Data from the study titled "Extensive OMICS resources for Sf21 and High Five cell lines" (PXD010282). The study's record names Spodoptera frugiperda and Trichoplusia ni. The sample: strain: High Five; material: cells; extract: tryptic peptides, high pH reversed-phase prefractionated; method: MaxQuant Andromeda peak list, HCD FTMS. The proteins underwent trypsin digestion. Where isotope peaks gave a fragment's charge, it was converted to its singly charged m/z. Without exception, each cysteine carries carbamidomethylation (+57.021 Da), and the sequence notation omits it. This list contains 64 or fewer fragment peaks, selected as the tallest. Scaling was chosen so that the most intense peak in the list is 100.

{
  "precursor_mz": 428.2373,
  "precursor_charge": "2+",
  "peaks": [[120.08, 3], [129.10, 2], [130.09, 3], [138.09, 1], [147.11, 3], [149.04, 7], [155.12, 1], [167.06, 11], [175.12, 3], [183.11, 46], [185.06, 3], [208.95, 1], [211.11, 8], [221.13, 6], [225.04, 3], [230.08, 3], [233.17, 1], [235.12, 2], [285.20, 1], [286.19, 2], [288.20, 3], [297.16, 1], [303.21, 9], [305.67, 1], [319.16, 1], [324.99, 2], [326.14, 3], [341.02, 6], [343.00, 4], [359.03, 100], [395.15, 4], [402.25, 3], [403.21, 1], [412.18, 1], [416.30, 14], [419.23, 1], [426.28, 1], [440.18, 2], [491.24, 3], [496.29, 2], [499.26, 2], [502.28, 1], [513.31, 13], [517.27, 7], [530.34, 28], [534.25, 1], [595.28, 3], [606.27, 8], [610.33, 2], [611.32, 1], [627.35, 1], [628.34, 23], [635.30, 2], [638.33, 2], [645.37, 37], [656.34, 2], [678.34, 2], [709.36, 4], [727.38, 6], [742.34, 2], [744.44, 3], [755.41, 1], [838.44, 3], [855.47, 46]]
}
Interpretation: [-17.0265]-QVDNLRK
How sure: 0.99
Alternative assignments: -
PTMs: cyclisation to pyroglutamate on the N-terminus
Formula: C36H62N12O12
Calculated mass: 854.4610 Da
Precursor mass error: -1.1 ppm
Intensity explained: 54%
Backbone bonds with an ion: 6 of 6
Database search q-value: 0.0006
Protein's organism: Trichoplusia ni
Precursor neutral mass: 854.460 Da
Order not shown by the fragments: none
Fragment matches: 129.10 -> y1-H2O, 130.09 -> y1-NH3, 147.11 -> y1, 183.11 -> a2, 211.11 -> b2, 230.08 -> internal-DN, 285.20 -> y2-H2O, 286.19 -> y2-NH3, 303.21 -> y2, 326.14 -> b3, 412.18 -> a4, 416.30 -> y3, 419.23 -> p-H2O²⁺, 440.18 -> b4, 499.26 -> internal-DNLR, 513.31 -> y4-NH3, 530.34 -> y4, 627.35 -> y5-H2O, 628.34 -> y5-NH3, 645.37 -> y5, 709.36 -> b6, 744.44 -> y6, 855.47 -> p